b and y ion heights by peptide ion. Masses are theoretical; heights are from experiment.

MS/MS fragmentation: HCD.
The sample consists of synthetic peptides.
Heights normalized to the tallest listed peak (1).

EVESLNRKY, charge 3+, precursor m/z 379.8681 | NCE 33
mz:182.081 | relInt:0.350 | ion:y1
mz:229.118 | relInt:0.060 | ion:b2
mz:290.664 | relInt:0.100 | ion:y4^2+
mz:310.176 | relInt:0.170 | ion:y2
mz:347.206 | relInt:0.280 | ion:y5^2+
mz:390.722 | relInt:0.440 | ion:y6^2+
mz:455.243 | relInt:0.170 | ion:y7^2+
mz:466.277 | relInt:0.190 | ion:y3
mz:580.320 | relInt:1.000 | ion:y4
mz:693.404 | relInt:0.340 | ion:y5
mz:780.436 | relInt:0.250 | ion:y6
mz:909.479 | relInt:0.050 | ion:y7

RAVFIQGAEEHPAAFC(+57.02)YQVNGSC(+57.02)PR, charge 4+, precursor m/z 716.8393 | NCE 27
mz:175.119 | relInt:0.030 | ion:y1
mz:272.172 | relInt:0.080 | ion:y2
mz:345.653 | relInt:0.050 | ion:y6^2+
mz:358.216 | relInt:0.030 | ion:b6^2+
mz:386.727 | relInt:0.050 | ion:b7^2+
mz:395.187 | relInt:0.040 | ion:y7^2+
mz:432.202 | relInt:0.070 | ion:y3
mz:474.282 | relInt:0.060 | ion:b4
mz:493.256 | relInt:0.030 | ion:b14^3+
mz:519.234 | relInt:0.070 | ion:y4
mz:551.288 | relInt:0.030 | ion:b10^2+
mz:576.256 | relInt:0.360 | ion:y5
mz:587.366 | relInt:0.060 | ion:b5
mz:619.817 | relInt:0.080 | ion:b11^2+
mz:690.299 | relInt:1.000 | ion:y6
mz:703.862 | relInt:0.090 | ion:b13^2+
mz:725.686 | relInt:0.070 | ion:b19^3+
mz:739.381 | relInt:0.510 | ion:b14^2+
mz:789.367 | relInt:0.610 | ion:y7
mz:812.915 | relInt:0.610 | ion:b15^2+
mz:892.930 | relInt:0.800 | ion:b16^2+
mz:917.426 | relInt:0.110 | ion:y8
mz:974.462 | relInt:0.380 | ion:b17^2+
mz:1038.491 | relInt:0.390 | ion:b18^2+
mz:1080.489 | relInt:0.030 | ion:y9
mz:1088.026 | relInt:0.050 | ion:b19^2+
mz:1101.569 | relInt:0.030 | ion:b10
mz:1238.628 | relInt:0.070 | ion:b11

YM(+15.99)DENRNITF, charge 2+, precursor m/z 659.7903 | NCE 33
mz:166.086 | relInt:0.440 | ion:y1
mz:267.134 | relInt:0.610 | ion:y2
mz:311.106 | relInt:0.270 | ion:b2
mz:413.163 | relInt:0.070 | ion:b6^2+
mz:426.133 | relInt:0.110 | ion:b3
mz:470.185 | relInt:0.460 | ion:b7^2+
mz:526.727 | relInt:0.070 | ion:b8^2+
mz:555.176 | relInt:0.020 | ion:b4
mz:577.251 | relInt:0.040 | ion:b9^2+
mz:650.362 | relInt:0.060 | ion:y5
mz:764.405 | relInt:0.240 | ion:y6
mz:893.448 | relInt:0.220 | ion:y7
mz:939.362 | relInt:0.580 | ion:b7
mz:1008.474 | relInt:1.000 | ion:y8
mz:1052.447 | relInt:0.200 | ion:b8
mz:1153.494 | relInt:0.040 | ion:b9
mz:1155.510 | relInt:0.100 | ion:y9

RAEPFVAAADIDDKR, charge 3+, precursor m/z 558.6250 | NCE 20
mz:152.111 | relInt:0.050 | ion:y2^2+
mz:175.119 | relInt:0.040 | ion:y1
mz:303.214 | relInt:1.000 | ion:y2
mz:323.680 | relInt:0.270 | ion:y5^2+
mz:350.692 | relInt:0.170 | ion:b6^2+
mz:357.188 | relInt:0.070 | ion:b3
mz:381.193 | relInt:0.130 | ion:y6^2+
mz:386.211 | relInt:0.740 | ion:b7^2+
mz:416.712 | relInt:0.280 | ion:y7^2+
mz:418.241 | relInt:0.040 | ion:y3
mz:421.730 | relInt:0.650 | ion:b8^2+
mz:452.230 | relInt:0.300 | ion:y8^2+
mz:457.248 | relInt:0.250 | ion:b9^2+
mz:487.749 | relInt:0.430 | ion:y9^2+
mz:514.762 | relInt:0.180 | ion:b10^2+
mz:533.268 | relInt:0.330 | ion:y4
mz:537.283 | relInt:0.140 | ion:y10^2+
mz:571.304 | relInt:0.230 | ion:b11^2+
mz:601.309 | relInt:0.460 | ion:b5
mz:646.352 | relInt:0.160 | ion:y5
mz:659.344 | relInt:0.070 | ion:y12^2+
mz:686.331 | relInt:0.420 | ion:b13^2+
mz:700.378 | relInt:0.680 | ion:b6
mz:759.383 | relInt:0.070 | ion:y14^2+
mz:761.379 | relInt:0.510 | ion:y6
mz:771.415 | relInt:0.410 | ion:b7
mz:832.416 | relInt:0.490 | ion:y7
mz:842.452 | relInt:0.230 | ion:b8
mz:903.453 | relInt:0.260 | ion:y8
mz:913.489 | relInt:0.070 | ion:b9
mz:974.490 | relInt:0.250 | ion:y9
mz:1028.516 | relInt:0.340 | ion:b10

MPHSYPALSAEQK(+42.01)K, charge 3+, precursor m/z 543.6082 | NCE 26
mz:147.113 | relInt:0.050 | ion:y1
mz:308.631 | relInt:0.020 | ion:b5^2+
mz:317.218 | relInt:0.100 | ion:y2
mz:323.182 | relInt:0.090 | ion:y5^2+
mz:357.157 | relInt:0.130 | ion:b6^2+
mz:366.159 | relInt:0.010 | ion:b3
mz:366.698 | relInt:0.190 | ion:y6^2+
mz:392.676 | relInt:0.100 | ion:b7^2+
mz:423.240 | relInt:0.080 | ion:y7^2+
mz:445.277 | relInt:0.130 | ion:y3
mz:449.218 | relInt:0.090 | ion:b8^2+
mz:453.191 | relInt:0.010 | ion:b4
mz:492.734 | relInt:0.070 | ion:b9^2+
mz:507.285 | relInt:0.030 | ion:y9^2+
mz:528.253 | relInt:0.010 | ion:b10^2+
mz:574.320 | relInt:0.420 | ion:y4
mz:616.255 | relInt:0.160 | ion:b5
mz:645.357 | relInt:0.440 | ion:y5
mz:700.862 | relInt:0.040 | ion:y12^2+
mz:732.389 | relInt:1.000 | ion:y6
mz:749.388 | relInt:0.010 | ion:y13^2+
mz:784.345 | relInt:0.660 | ion:b7
mz:845.473 | relInt:0.170 | ion:y7
mz:897.429 | relInt:0.190 | ion:b8
mz:916.510 | relInt:0.030 | ion:y8
mz:984.461 | relInt:0.040 | ion:b9
mz:1055.498 | relInt:0.010 | ion:b10

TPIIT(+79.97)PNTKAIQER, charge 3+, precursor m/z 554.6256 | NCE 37
mz:175.119 | relInt:0.260 | ion:y1
mz:199.108 | relInt:0.250 | ion:b2
mz:304.162 | relInt:0.060 | ion:y2
mz:312.192 | relInt:0.150 | ion:b3
mz:372.722 | relInt:0.040 | ion:y6^2+
mz:423.246 | relInt:0.050 | ion:y7^2+
mz:432.220 | relInt:0.220 | ion:y3
mz:480.267 | relInt:0.120 | ion:y8^2+
mz:528.793 | relInt:0.640 | ion:y9^2+
mz:545.304 | relInt:0.400 | ion:y4
mz:616.341 | relInt:1.000 | ion:y5
mz:675.842 | relInt:0.030 | ion:y11^2+
mz:744.436 | relInt:0.270 | ion:y6
mz:845.484 | relInt:0.360 | ion:y7
mz:959.527 | relInt:0.180 | ion:y8
mz:1056.580 | relInt:0.310 | ion:y9

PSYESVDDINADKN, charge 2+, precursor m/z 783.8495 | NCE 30
mz:133.061 | relInt:0.090 | ion:y1
mz:185.092 | relInt:1.000 | ion:b2
mz:261.156 | relInt:0.520 | ion:y2
mz:348.155 | relInt:0.460 | ion:b3
mz:376.183 | relInt:0.560 | ion:y3
mz:447.220 | relInt:0.370 | ion:y4
mz:477.198 | relInt:0.890 | ion:b4
mz:561.263 | relInt:0.580 | ion:y5
mz:564.230 | relInt:0.260 | ion:b5
mz:663.298 | relInt:0.140 | ion:b6
mz:674.347 | relInt:0.320 | ion:y6
mz:691.807 | relInt:0.070 | ion:y12^2+
mz:778.325 | relInt:0.240 | ion:b7
mz:789.374 | relInt:0.320 | ion:y7
mz:893.352 | relInt:0.450 | ion:b8
mz:904.401 | relInt:0.700 | ion:y8
mz:1003.469 | relInt:0.340 | ion:y9
mz:1006.436 | relInt:0.130 | ion:b9
mz:1090.501 | relInt:0.970 | ion:y10
mz:1120.479 | relInt:0.070 | ion:b10
mz:1191.516 | relInt:0.120 | ion:b11
mz:1219.544 | relInt:0.520 | ion:y11
mz:1306.543 | relInt:0.200 | ion:b12
mz:1382.607 | relInt:0.430 | ion:y12
mz:1469.639 | relInt:0.390 | ion:y13

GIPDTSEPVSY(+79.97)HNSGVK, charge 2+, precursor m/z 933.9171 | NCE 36
mz:147.113 | relInt:0.050 | ion:y1
mz:246.181 | relInt:0.010 | ion:y2
mz:303.203 | relInt:0.040 | ion:y3
mz:390.235 | relInt:0.070 | ion:y4
mz:486.203 | relInt:0.050 | ion:y8^2+
mz:504.278 | relInt:0.180 | ion:y5
mz:535.737 | relInt:0.020 | ion:y9^2+
mz:584.263 | relInt:0.240 | ion:y10^2+
mz:641.337 | relInt:0.190 | ion:y6
mz:742.825 | relInt:0.020 | ion:y13^2+
mz:848.864 | relInt:0.120 | ion:y15^2+
mz:884.366 | relInt:0.110 | ion:y7
mz:971.398 | relInt:0.310 | ion:y8
mz:1070.467 | relInt:0.120 | ion:y9
mz:1167.519 | relInt:1.000 | ion:y10
mz:1296.562 | relInt:0.020 | ion:y11
mz:1383.594 | relInt:0.100 | ion:y12
mz:1484.642 | relInt:0.040 | ion:y13
mz:1599.669 | relInt:0.020 | ion:y14

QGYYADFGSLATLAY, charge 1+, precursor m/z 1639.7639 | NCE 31
mz:186.087 | relInt:0.182 | ion:b2
mz:253.118 | relInt:0.091 | ion:y2
mz:349.151 | relInt:1.000 | ion:b3
mz:512.214 | relInt:0.394 | ion:b4
mz:583.251 | relInt:0.485 | ion:b5
mz:698.278 | relInt:0.636 | ion:b6
mz:845.346 | relInt:0.333 | ion:b7
mz:902.368 | relInt:0.273 | ion:b8
mz:989.400 | relInt:0.394 | ion:b9
mz:1102.484 | relInt:0.212 | ion:b10
mz:1173.521 | relInt:0.364 | ion:b11
mz:1274.569 | relInt:0.121 | ion:b12
mz:1458.690 | relInt:0.091 | ion:b14

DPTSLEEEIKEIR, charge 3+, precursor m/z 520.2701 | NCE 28
mz:175.119 | relInt:0.030 | ion:y1
mz:213.087 | relInt:0.210 | ion:b2
mz:273.174 | relInt:0.020 | ion:y4^2+
mz:288.203 | relInt:0.150 | ion:y2
mz:314.135 | relInt:0.130 | ion:b3
mz:329.716 | relInt:0.090 | ion:y5^2+
mz:394.237 | relInt:0.030 | ion:y6^2+
mz:401.167 | relInt:0.020 | ion:b4
mz:417.246 | relInt:0.070 | ion:y3
mz:458.759 | relInt:0.120 | ion:y7^2+
mz:523.280 | relInt:0.400 | ion:y8^2+
mz:545.341 | relInt:0.090 | ion:y4
mz:579.822 | relInt:0.500 | ion:y9^2+
mz:623.338 | relInt:1.000 | ion:y10^2+
mz:658.425 | relInt:0.060 | ion:y5
mz:673.862 | relInt:0.990 | ion:y11^2+
mz:722.388 | relInt:0.050 | ion:y12^2+
mz:787.467 | relInt:0.040 | ion:y6
mz:901.379 | relInt:0.010 | ion:b8
mz:916.510 | relInt:0.060 | ion:y7
mz:1045.552 | relInt:0.050 | ion:y8

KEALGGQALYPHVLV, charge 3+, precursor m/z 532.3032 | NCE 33
mz:118.086 | relInt:0.340 | ion:y1
mz:231.170 | relInt:0.120 | ion:y2
mz:250.147 | relInt:0.010 | ion:b5^2+
mz:258.145 | relInt:0.050 | ion:b2
mz:278.658 | relInt:0.080 | ion:b6^2+
mz:329.182 | relInt:0.100 | ion:b3
mz:330.239 | relInt:0.020 | ion:y3
mz:342.687 | relInt:0.220 | ion:b7^2+
mz:364.211 | relInt:0.170 | ion:y6^2+
mz:378.206 | relInt:0.290 | ion:b8^2+
mz:420.753 | relInt:0.060 | ion:y7^2+
mz:434.748 | relInt:0.010 | ion:b9^2+
mz:442.266 | relInt:0.190 | ion:b4
mz:467.298 | relInt:0.450 | ion:y4
mz:499.287 | relInt:0.200 | ion:b5
mz:516.280 | relInt:0.020 | ion:b10^2+
mz:556.309 | relInt:0.310 | ion:b6
mz:564.350 | relInt:1.000 | ion:y5
mz:633.336 | relInt:0.210 | ion:b12^2+
mz:669.382 | relInt:0.050 | ion:y13^2+
mz:682.870 | relInt:0.110 | ion:b13^2+
mz:684.367 | relInt:0.700 | ion:b7
mz:727.414 | relInt:0.540 | ion:y6
mz:755.405 | relInt:0.800 | ion:b8
mz:840.498 | relInt:0.160 | ion:y7
mz:868.489 | relInt:0.240 | ion:b9
mz:911.535 | relInt:0.110 | ion:y8
mz:1031.552 | relInt:0.040 | ion:b10

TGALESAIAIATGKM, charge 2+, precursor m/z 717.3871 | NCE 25
mz:150.058 | relInt:0.030 | ion:y1
mz:159.076 | relInt:0.250 | ion:b2
mz:230.114 | relInt:1.000 | ion:b3
mz:278.153 | relInt:0.080 | ion:y2
mz:335.175 | relInt:0.320 | ion:y3
mz:343.198 | relInt:0.430 | ion:b4
mz:436.222 | relInt:0.460 | ion:y4
mz:472.240 | relInt:0.470 | ion:b5
mz:507.260 | relInt:0.890 | ion:y5
mz:559.272 | relInt:0.110 | ion:b6
mz:602.834 | relInt:0.090 | ion:y12^2+
mz:620.344 | relInt:0.350 | ion:y6
mz:630.309 | relInt:0.250 | ion:b7
mz:638.352 | relInt:0.030 | ion:y13^2+
mz:642.862 | relInt:0.060 | ion:b14^2+
mz:666.863 | relInt:0.010 | ion:y14^2+
mz:691.381 | relInt:0.590 | ion:y7
mz:743.393 | relInt:0.230 | ion:b8
mz:804.465 | relInt:0.430 | ion:y8
mz:814.430 | relInt:0.310 | ion:b9
mz:875.502 | relInt:0.320 | ion:y9
mz:927.515 | relInt:0.200 | ion:b10
mz:962.534 | relInt:0.860 | ion:y10
mz:998.552 | relInt:0.100 | ion:b11
mz:1091.577 | relInt:0.740 | ion:y11
mz:1099.599 | relInt:0.050 | ion:b12
mz:1204.661 | relInt:0.210 | ion:y12
mz:1275.698 | relInt:0.050 | ion:y13
mz:1332.719 | relInt:0.010 | ion:y14